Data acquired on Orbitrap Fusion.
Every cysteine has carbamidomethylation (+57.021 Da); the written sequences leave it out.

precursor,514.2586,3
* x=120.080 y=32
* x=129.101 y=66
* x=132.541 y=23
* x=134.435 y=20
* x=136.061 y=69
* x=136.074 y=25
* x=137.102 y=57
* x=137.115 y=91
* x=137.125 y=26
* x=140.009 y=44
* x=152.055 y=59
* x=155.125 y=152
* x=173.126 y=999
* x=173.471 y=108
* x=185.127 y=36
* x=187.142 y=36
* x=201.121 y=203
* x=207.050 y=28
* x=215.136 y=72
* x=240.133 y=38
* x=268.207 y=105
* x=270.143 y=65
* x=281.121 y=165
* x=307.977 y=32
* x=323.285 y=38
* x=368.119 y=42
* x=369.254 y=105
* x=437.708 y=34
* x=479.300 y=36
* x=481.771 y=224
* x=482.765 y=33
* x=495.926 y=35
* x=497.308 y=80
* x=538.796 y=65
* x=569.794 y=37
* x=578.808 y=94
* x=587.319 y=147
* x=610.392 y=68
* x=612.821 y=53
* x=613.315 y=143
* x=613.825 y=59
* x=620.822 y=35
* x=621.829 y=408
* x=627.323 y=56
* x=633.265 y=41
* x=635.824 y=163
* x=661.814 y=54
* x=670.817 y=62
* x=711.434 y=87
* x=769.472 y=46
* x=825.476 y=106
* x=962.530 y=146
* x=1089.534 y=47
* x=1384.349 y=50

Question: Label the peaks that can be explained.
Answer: y1 at 155.125, y2 at 268.207, y3 at 369.254, y3^2 at 185.127, y4 at 497.308, y5 at 610.392, y6 at 711.434, y7 at 825.476, y8 at 962.530, y8^2 at 481.771, y9^2 at 538.796, y10^2 at 587.319, y11^2 at 670.817, b2 at 201.121, b3 at 368.119, y1-18 at 137.115, y4-18 at 479.300, y10-17^2 at 578.808, y11-98^2 at 621.829, y11-18^2 at 661.814, b3-98 at 270.143, a2 at 173.126, internal TL-28 at 187.142, internal TL at 215.136

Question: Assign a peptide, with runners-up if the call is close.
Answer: SLS(ph)PNHNTLQTLK(+8) (confidence 0.99)

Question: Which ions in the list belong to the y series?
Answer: y1, y2, y3, y4, y5, y6, y7, y8, y9, y10 and y11.

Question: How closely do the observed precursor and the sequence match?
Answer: Computed m/z 514.2585, giving +0.1 ppm error.